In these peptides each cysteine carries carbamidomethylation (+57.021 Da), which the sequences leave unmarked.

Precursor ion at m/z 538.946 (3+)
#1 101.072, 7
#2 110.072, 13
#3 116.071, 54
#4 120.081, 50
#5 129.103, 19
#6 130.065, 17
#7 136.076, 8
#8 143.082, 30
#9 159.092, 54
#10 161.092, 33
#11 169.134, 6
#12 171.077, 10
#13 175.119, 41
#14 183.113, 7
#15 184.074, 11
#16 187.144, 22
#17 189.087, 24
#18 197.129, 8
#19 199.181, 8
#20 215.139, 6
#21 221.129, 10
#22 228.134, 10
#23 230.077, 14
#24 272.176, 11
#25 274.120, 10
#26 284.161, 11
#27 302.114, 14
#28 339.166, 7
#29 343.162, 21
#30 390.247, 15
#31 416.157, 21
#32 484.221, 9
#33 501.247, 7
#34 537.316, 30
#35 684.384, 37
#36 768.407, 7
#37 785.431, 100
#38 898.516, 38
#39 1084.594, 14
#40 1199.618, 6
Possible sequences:
1. STLNDWITFFSKR [0.99]
Formula: C75H111N19O21
Share of listed intensity explained: 73%
Bonds covered: 9 of 12
From protein: Progesterone binding protein (NCU04213, Q1K7C5)
Residues: 95-107
Neutral mass: 1613.816 Da
Stretches of unproven order: S1-T2, L3-N4, S11-K12
Interpreted peaks:
  175.119 y1
  390.247 y3
  537.316 y4
  684.384 y5
  785.431 y6
  898.516 y7
  1084.594 y8
  1199.618 y9
  189.087 b2
  768.407 y6-NH3
  171.077 b2-H2O
  284.161 b3-H2O
  161.092 a2
  187.144 TL-CO internal
  197.129 TL-H2O internal
  215.139 TL internal
  228.134 LN internal
  230.077 ND internal
  274.120 DW-CO internal
  302.114 DW internal
  343.162 LND internal
  416.157 NDW internal
  120.081 Imm-F
  159.092 Imm-W

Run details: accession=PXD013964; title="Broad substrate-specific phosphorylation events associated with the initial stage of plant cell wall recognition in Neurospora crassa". Sample species: Neurospora crassa. Experimental condition: strain: FGSC 2489; genotype: wild type; medium: Vogel's salts, pre-grown on 2% sucrose; treatment: D-galacturonic acid + L-rhamnose; dose: 1 mM each; time: 2 minute. Digestion enzyme: trypsin. Acquired on Q Exactive.